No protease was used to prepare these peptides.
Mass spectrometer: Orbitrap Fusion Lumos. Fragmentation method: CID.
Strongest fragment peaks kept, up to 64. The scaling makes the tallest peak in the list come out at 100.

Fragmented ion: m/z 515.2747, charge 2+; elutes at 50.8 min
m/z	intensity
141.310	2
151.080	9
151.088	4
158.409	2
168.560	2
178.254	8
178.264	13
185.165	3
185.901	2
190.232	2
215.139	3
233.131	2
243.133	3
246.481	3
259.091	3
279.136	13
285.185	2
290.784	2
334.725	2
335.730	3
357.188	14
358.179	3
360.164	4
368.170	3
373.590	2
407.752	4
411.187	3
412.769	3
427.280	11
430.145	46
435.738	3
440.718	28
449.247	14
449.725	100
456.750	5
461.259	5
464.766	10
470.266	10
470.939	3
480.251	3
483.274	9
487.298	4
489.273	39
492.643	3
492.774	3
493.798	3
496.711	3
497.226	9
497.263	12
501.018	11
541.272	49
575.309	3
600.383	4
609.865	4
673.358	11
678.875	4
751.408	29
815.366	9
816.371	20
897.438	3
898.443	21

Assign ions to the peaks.
279.136 is y2 +M(ox)I | 489.273 is y4 +PL | 673.358 is y6 +PS | 357.188 is b3 +REA | 541.272 is b5 +PS | 751.408 is b7 +PL | 898.443 is b8 +M(ox) | 449.725 is b8++ | 215.139 is y2-CH4SO | 440.718 is b8-H2O++ | 483.274 is parent-CH4SO++ | 358.179 is int(PLM(ox))

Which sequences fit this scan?
REAPSPLM(ox)I, high, 98%

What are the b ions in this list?
b3, b5, b7 and b8.

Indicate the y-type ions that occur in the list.
y2, y4 and y6.

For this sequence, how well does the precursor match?
Theoretical m/z 515.2735; mass error +2.3 ppm.

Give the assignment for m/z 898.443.
m/z 898.443 = b8; the first 8 residues (REAPSPLM), charge 1+.